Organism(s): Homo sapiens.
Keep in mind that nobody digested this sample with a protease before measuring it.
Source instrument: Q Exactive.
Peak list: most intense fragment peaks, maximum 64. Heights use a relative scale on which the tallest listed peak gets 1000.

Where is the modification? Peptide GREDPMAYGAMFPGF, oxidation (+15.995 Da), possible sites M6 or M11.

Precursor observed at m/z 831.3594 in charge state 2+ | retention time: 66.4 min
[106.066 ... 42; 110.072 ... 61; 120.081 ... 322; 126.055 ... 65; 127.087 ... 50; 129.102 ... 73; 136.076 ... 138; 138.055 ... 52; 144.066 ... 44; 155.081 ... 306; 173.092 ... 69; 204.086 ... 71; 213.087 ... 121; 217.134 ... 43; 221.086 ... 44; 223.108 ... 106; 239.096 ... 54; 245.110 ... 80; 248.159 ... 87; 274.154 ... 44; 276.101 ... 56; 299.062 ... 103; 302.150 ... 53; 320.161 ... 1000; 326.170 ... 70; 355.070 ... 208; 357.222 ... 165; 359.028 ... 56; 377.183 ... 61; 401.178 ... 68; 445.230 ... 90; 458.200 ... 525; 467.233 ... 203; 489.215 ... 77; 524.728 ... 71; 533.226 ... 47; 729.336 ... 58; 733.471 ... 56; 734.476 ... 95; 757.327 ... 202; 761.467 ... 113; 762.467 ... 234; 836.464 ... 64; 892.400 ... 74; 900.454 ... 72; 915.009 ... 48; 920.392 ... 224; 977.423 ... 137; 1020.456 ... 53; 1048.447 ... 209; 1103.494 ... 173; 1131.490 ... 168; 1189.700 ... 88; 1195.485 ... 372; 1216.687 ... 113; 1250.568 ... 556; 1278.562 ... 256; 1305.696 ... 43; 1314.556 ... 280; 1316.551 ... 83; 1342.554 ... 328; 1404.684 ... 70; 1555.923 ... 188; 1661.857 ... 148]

The site that agrees with b7 at 757.327, b8 at 920.392 and b10 at 1048.447 is M11 and not M6. The modified residue is M11: GREDPMAYGAM(ox)FPGF.

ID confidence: secure, 99%
Identified fragments: 223.108 is y2 | 320.161 is y3 | 467.233 is y4 | 458.200 is b4 | 757.327 is b7 | 920.392 is b8 | 977.423 is b9 | 489.215 is b9^2 | 1048.447 is b10 | 524.728 is b10^2 | 1195.485 is b11 | 1342.554 is b12 | 302.150 is y3-H2O | 1131.490 is b11-CH4SO | 1278.562 is b12-CH4SO | 729.336 is a7 | 892.400 is a8 | 1020.456 is a10 | 1314.556 is a12 | 127.087 is int(PG-CO) | 155.081 is int(PG) | 213.087 is int(DP) | 276.101 is int(GAM(ox)) | 401.178 is int(RED) | 120.081 is immonium F | 136.076 is immonium Y